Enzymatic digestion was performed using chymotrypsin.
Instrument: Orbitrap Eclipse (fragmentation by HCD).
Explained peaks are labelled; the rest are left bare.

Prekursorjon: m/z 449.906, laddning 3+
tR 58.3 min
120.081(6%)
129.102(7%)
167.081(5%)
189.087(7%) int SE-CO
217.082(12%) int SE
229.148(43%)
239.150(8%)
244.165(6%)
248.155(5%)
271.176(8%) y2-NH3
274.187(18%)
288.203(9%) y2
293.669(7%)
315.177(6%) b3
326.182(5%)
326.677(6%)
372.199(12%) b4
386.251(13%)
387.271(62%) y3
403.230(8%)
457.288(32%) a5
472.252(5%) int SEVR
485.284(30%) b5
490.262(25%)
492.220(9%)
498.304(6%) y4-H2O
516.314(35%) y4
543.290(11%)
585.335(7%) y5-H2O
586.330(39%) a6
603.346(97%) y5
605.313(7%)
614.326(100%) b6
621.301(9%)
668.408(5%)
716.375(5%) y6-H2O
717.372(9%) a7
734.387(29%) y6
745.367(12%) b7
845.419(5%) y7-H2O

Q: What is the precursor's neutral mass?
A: The expression (m/z − 1.00728) × 3 evaluates to 1346.696 Da.

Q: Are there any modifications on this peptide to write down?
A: Negative.

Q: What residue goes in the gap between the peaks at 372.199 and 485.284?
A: The residue matching the gap of 113.085 is leucine or isoleucine (L/I), residue mass 113.084.

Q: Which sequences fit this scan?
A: ASRGIEMSEVRL, probability 0.99

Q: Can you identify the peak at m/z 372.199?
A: m/z 372.199 is identified as b4, representing the first 4 residues (ASRG), charge 1+.